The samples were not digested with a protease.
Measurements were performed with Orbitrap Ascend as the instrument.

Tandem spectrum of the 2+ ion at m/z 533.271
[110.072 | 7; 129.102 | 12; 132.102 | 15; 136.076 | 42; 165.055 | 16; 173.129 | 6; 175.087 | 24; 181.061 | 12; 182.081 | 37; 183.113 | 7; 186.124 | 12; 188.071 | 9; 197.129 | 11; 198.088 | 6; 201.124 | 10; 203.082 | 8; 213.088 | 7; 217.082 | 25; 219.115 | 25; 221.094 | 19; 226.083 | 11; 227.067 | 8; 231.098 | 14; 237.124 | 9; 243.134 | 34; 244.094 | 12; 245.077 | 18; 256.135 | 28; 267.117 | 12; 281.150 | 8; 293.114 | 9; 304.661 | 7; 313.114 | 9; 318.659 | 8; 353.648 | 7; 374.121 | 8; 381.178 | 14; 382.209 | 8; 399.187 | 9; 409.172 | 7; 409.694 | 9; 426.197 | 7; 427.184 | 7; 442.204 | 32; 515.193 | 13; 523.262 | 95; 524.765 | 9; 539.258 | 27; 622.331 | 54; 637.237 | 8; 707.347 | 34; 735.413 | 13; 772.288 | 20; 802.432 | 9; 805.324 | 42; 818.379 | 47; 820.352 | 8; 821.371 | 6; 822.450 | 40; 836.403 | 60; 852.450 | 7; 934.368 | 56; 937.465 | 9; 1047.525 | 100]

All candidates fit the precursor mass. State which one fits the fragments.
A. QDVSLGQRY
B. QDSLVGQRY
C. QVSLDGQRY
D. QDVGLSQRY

(B)
Matched b and y fragment ions: 5 for A, 7 for B, 3 for C and 4 for D.

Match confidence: firm
Peak assignments: 182.081: y_1; 523.262: y_4; 622.331: y_5; 735.413: y_6; 822.450: y_7; 937.465: y_8; 244.094: b_2; 226.083: b_2-H2O; 227.067: b_2-NH3; 313.114: b_3-H2O; 426.197: b_4-H2O; 427.184: b_4-NH3; 524.765: prec-NH3²⁺; 136.076: imm(Y)